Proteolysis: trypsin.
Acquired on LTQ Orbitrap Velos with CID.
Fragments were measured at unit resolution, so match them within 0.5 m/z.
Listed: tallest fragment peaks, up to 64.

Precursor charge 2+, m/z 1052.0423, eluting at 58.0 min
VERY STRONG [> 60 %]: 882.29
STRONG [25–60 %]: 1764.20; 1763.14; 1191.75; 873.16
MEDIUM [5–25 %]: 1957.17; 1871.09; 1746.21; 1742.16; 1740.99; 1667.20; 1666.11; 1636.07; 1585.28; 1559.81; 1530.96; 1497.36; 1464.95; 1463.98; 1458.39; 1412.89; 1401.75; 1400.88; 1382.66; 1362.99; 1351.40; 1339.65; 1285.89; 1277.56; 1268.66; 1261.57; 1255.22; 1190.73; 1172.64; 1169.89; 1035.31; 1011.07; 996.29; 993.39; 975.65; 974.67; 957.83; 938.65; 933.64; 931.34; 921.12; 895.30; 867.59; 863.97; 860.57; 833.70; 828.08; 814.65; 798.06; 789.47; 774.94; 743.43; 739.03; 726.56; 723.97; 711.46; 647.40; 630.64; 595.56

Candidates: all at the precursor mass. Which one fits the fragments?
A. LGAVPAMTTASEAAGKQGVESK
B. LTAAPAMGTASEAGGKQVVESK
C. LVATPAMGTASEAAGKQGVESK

(A)

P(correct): 0.99
Annotation:
mz,ion
647.40,y(6)
974.67,y(10)
1190.73,y(12)
1261.57,y(13)
1362.99,y(14)
1463.98,y(15)
798.06,y(16)++
1666.11,y(17)
833.70,y(17)++
1763.14,y(18)
882.29,y(18)++
1740.99,b(19)
1957.17,b(21)
957.83,y(10)-NH3
873.16,y(18)-H2O++
975.65,y(10) isotope
1464.95,y(15) isotope
1667.20,y(17) isotope
1742.16,b(19) isotope
1764.20,y(18) isotope